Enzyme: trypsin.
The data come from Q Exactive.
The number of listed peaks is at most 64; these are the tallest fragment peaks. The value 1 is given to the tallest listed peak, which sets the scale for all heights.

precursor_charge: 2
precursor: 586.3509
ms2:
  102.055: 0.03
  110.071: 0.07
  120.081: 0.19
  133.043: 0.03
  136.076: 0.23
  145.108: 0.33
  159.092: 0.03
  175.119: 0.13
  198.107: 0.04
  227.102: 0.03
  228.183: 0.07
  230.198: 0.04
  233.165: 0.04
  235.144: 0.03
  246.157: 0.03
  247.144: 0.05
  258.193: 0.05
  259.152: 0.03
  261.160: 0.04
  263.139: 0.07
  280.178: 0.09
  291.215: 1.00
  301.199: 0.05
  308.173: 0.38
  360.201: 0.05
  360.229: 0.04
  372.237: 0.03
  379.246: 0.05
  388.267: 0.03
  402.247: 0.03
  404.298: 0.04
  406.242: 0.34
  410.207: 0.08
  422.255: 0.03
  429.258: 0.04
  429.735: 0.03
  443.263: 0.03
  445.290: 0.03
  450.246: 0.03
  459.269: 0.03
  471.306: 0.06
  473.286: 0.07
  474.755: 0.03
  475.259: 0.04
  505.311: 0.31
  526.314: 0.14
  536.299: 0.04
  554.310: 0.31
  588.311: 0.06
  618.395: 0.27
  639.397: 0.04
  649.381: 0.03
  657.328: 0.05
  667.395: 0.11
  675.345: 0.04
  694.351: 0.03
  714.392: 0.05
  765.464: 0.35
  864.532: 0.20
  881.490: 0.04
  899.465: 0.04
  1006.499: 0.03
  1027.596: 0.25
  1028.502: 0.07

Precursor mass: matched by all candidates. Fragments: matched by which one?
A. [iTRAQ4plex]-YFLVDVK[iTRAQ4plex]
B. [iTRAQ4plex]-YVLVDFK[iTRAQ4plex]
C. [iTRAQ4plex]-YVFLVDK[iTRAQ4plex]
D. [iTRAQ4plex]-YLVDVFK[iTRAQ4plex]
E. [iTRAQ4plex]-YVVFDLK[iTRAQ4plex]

[iTRAQ4plex]-YVFLVDK[iTRAQ4plex], option C.

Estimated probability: 99%
Marked peaks: 291.215 (y(1)) | 308.173 (b(1)) | 765.464 (y(5)) | 406.242 (y(2)) | 145.108 (intact tag) | 505.311 (y(3)) | 554.310 (b(3)) | 618.395 (y(4)) | 136.076 (immonium Y) | 864.532 (y(6)) | 120.081 (immonium F) | 526.314 (a(3)) | 667.395 (b(4)) | 280.178 (a(1)) | 379.246 (a(2)) | 247.144 (int. VF) | 360.229 (int. VFL) | 233.165 (int. FL-CO) | 261.160 (int. FL) | 536.299 (b(3)-H2O) | 881.490 (b(6)) | 475.259 (int. FLVD) | 639.397 (a(4)) | 649.381 (b(4)-H2O)